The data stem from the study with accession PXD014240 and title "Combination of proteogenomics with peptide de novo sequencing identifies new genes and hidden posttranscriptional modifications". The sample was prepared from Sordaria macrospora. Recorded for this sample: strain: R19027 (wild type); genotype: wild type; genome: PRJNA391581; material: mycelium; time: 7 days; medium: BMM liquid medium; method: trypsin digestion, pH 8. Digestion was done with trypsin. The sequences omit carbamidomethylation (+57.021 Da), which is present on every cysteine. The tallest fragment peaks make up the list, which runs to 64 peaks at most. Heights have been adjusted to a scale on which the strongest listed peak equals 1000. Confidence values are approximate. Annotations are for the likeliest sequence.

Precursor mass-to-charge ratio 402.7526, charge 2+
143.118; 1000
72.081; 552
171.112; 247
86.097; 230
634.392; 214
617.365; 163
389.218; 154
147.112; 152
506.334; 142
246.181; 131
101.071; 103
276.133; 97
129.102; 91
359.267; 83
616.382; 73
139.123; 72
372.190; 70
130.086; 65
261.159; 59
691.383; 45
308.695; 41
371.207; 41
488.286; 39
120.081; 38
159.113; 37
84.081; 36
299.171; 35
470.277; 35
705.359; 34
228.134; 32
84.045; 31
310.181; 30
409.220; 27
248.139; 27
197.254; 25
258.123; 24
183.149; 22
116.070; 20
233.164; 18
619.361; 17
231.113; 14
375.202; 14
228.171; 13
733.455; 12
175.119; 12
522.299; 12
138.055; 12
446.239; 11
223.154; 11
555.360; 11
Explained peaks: immonium V 72.081, immonium Q-NH3 84.045, immonium K-NH3 84.081, immonium L/I 86.097, immonium Q 101.071, immonium F 120.081, y1-H2O 129.102, y1-NH3 130.086, a2 143.118, y1 147.112, b2 171.112, int(VQ) 228.134, y2-H2O 228.171, int(FL-CO) 233.164, y2 246.181, int(QF-CO) 248.139, int(FL) 261.159, int(QF) 276.133, b3 299.171, y3 359.267, int(VQF) 375.202, int(QFL) 389.218, b4 446.239, int(VQFL) 488.286, y4 506.334, y5-NH3 617.365, y5 634.392, y6 733.455
Sequence: AVQFLVK - secure, 99%
Precursor mass error: +0.2 ppm | Matched intensity: 85% | Backbone bonds with an ion: 6 of 6 | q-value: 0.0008 | From protein: dihydrolipoyllysine-residue succinyltransferase (SMACR_08326, A0A8S8ZL88) | Organism: Sordaria macrospora | Termini: one end was not made by the enzyme | Residues the ladder does not order: none